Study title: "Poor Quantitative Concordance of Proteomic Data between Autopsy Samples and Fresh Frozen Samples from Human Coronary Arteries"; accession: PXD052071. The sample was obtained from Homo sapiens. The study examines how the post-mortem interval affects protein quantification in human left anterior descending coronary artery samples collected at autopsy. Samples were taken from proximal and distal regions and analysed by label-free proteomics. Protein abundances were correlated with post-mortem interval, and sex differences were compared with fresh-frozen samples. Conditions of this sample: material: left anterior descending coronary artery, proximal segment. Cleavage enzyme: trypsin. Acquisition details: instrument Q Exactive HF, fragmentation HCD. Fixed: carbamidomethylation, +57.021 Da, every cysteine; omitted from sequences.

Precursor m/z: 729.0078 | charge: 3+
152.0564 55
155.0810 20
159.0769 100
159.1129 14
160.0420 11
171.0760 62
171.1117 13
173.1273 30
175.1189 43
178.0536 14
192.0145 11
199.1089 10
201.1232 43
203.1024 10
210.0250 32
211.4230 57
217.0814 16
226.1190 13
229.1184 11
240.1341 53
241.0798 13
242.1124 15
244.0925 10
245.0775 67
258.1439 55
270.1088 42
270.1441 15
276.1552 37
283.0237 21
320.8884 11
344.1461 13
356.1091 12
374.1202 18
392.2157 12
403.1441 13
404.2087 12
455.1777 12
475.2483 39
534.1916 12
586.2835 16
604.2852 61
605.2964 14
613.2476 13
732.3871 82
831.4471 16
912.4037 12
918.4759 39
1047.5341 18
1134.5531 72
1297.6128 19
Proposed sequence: GTEDEVEKYSESVKEAQEK
Match confidence: 99%
Modified residues: none; Elemental formula: C91H145N23O39; Calculated monoisotopic mass: 2184.0070 Da; Matched intensity: 47%; Cleavages seen: 12 of 18; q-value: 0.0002; Protein: Tropomyosin beta chain (TPM2, P07951); Organism: Homo sapiens; Precursor neutral mass: 2184.002 Da; Residues the ladder does not order: G1-T2, E3-D4, E5-K8, E18-K19
Fragment annotation: b2 (159.0769), internal-SE (217.0814), y4-H2O++ (229.1184), y2-H2O (258.1439), b3-H2O (270.1088), y2 (276.1552), b4 (403.1441), y3 (404.2087), y4 (475.2483), y5-H2O (586.2835), y5 (604.2852), b6-H2O (613.2476), y6 (732.3871), y7 (831.4471), y8 (918.4759), y9 (1047.5341), y10 (1134.5531), y11 (1297.6128)